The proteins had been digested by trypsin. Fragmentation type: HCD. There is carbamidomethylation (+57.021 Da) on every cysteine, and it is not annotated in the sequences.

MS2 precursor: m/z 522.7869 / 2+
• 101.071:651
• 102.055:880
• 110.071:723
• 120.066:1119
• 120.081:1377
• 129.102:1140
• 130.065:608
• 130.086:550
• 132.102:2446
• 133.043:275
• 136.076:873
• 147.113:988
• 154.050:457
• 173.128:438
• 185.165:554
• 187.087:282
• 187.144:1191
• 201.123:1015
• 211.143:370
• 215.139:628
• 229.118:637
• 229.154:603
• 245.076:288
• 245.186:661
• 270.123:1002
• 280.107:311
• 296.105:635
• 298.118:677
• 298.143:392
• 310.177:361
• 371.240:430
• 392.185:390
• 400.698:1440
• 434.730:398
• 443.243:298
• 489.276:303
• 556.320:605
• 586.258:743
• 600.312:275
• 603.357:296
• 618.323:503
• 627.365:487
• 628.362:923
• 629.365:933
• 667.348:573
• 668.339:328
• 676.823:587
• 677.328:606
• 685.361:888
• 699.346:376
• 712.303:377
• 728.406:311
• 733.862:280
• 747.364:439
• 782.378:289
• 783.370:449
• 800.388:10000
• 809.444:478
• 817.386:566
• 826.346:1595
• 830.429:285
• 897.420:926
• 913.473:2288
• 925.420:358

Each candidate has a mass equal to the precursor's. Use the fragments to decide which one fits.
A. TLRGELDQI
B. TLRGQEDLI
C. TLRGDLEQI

Selected: B, TLRGQEDLI. Matching the b and y ions to the spectrum gives 5 for A, 10 for B and 5 for C.

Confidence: 99%
Fragment annotation: 101.071 = imm(Q), 102.055 = imm(E), 132.102 = y1, 187.144 = a2, 201.123 = DL-CO internal, 215.139 = b2, 229.118 = DL internal, 245.076 = ED internal, 245.186 = y2, 371.240 = b3, 392.185 = b7-NH3(2+), 400.698 = b7(2+), 556.320 = b5, 667.348 = b6-H2O, 668.339 = b6-NH3, 685.361 = b6, 782.378 = b7-H2O, 783.370 = b7-NH3, 800.388 = b7, 830.429 = y7, 913.473 = b8